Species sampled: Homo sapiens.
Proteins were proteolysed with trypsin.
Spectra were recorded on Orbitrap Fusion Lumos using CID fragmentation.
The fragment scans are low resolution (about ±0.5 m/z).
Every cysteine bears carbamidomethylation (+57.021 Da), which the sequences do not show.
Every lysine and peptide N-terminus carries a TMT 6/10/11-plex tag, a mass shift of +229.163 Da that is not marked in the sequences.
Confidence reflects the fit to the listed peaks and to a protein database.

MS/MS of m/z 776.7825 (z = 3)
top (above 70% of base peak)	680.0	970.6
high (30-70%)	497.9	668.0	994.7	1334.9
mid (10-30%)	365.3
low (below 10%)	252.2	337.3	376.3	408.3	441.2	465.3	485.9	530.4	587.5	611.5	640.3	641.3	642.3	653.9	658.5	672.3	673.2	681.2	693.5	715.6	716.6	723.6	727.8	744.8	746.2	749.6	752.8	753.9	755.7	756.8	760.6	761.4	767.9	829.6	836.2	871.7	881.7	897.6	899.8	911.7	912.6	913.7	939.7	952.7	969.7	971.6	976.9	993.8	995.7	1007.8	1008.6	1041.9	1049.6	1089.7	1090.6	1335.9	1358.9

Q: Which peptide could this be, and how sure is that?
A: ATLPDTAAPPGLPPAAAGPGK (very high, 99%)

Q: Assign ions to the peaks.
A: {"y6²⁺": 365.3, "y1": 376.3, "y9²⁺": 497.9, "y3": 530.4, "y4": 587.5, "b11²⁺": 611.5, "y5": 658.5, "b12²⁺": 668.0, "y13²⁺": 680.0, "y14²⁺": 715.6, "y8": 897.6, "b19-H2O²⁺": 939.7, "b8": 970.6, "b8 M+1": 971.6, "y9": 994.7, "y9 M+1": 995.7, "b12": 1334.9, "b12 M+1": 1335.9, "y13": 1358.9}

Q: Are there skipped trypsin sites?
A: None were missed.

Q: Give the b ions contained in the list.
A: b8, b11 and b12.

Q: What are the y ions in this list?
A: y1, y3, y4, y5, y6, y8, y9, y13 and y14.

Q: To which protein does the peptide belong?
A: Protein mono-ADP-ribosyltransferase PARP14 (PARP14, Q460N5), residues 980 to 1000.